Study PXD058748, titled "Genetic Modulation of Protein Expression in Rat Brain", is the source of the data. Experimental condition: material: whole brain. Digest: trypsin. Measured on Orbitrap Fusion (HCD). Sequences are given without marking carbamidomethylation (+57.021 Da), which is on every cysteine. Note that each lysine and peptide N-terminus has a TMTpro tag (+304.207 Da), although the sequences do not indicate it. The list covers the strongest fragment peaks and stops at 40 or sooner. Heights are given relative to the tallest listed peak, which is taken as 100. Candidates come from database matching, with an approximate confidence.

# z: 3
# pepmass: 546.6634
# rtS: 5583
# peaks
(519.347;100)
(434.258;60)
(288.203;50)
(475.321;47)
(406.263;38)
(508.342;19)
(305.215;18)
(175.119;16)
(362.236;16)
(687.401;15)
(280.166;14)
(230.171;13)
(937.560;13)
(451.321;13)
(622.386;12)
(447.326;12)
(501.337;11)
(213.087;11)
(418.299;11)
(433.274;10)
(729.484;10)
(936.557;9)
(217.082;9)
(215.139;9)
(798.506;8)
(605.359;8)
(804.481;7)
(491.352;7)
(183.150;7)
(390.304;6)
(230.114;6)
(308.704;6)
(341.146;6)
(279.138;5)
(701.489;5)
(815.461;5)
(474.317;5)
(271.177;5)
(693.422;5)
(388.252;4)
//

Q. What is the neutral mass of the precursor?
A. From (m/z − 1.00728) × 3 we get 1636.968 Da.

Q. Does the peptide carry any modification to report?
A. No modification to report.

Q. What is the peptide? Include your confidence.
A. TLPLSEANGK [99%]

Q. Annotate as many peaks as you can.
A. cleaved tag (305.215) | b1 (406.263) | y1 (451.321) | a2 (491.352) | b2-H2O (501.337) | y2 (508.342) | b2 (519.347) | y3-NH3 (605.359) | y3 (622.386) | y4 (693.422) | a4 (701.489) | b4 (729.484) | b5-H2O (798.506)

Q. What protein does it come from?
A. Interleukin-6 receptor subunit beta (Il6st, P40190), residues 352 to 361.